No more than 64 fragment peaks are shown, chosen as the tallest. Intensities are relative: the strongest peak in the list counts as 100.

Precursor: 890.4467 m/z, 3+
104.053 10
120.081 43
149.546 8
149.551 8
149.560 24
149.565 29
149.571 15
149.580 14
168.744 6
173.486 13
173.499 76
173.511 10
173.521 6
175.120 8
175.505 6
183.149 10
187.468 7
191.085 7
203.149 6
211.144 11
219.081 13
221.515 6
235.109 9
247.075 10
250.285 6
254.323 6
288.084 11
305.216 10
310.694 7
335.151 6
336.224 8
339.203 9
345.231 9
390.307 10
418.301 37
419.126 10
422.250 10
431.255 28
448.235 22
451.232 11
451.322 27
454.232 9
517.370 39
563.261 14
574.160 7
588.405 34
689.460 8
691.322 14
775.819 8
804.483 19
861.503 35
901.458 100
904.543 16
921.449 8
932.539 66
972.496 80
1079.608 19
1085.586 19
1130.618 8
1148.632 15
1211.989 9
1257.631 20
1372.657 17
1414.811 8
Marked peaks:
  104.05 imm. M
  120.08 imm. F
  175.12 y_1
  183.15 internal PL-CO
  191.09 internal SM-CO
  211.14 internal PL
  219.08 internal SM
  235.11 internal FS
  247.08 internal MD
  288.08 internal DGD
  305.22 whole tag
  335.15 y_2
  339.20 internal PLQ
  390.31 a_1
  418.30 b_1
  419.13 internal MDGD
  448.24 y_3
  451.23 y_7 2+
  454.23 internal PLQD
  517.37 b_2
  563.26 y_4
  588.41 b_3
  689.46 b_4
  691.32 y_5
  804.48 b_5
  861.50 b_6
  901.46 y_7
  904.54 a_7
  932.54 b_7
  972.50 y_8
  1079.61 b_8
  1085.59 y_9
  1148.63 b_9-H2O
  1257.63 y_11
  1372.66 y_12
Proposed sequence: [TMTpro]-LVATDGAFSMDGDIAPLQDIC[Carbamidomethyl]R, probability 99%
Mods: a TMTpro tag on the N-terminus and carbamidomethylation on C21; Matched intensity: 67%; Cleavages seen: 18 of 21; Neutral mass: 2668.318 Da; Order taken from the database: S9-M10, G12-D13, P16-L17

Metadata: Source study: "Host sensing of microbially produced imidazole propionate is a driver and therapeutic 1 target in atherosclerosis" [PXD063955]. The sample analysed here came from Mus musculus. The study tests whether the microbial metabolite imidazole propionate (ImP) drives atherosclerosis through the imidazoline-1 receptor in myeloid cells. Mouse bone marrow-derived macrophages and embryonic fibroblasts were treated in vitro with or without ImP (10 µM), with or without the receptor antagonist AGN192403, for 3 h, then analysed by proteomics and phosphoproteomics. Cells lysed in 2% SDS/TCEP buffer with protease and phosphatase inhibitors, boiled, clarified; protein digested and analysed by LC-MS/MS on an Orbitrap Fusion, likely isobaric-labelled multiplexes with peptide fractions. The digestion used trypsin. Fragment spectra were generated by HCD and measured on Orbitrap Fusion.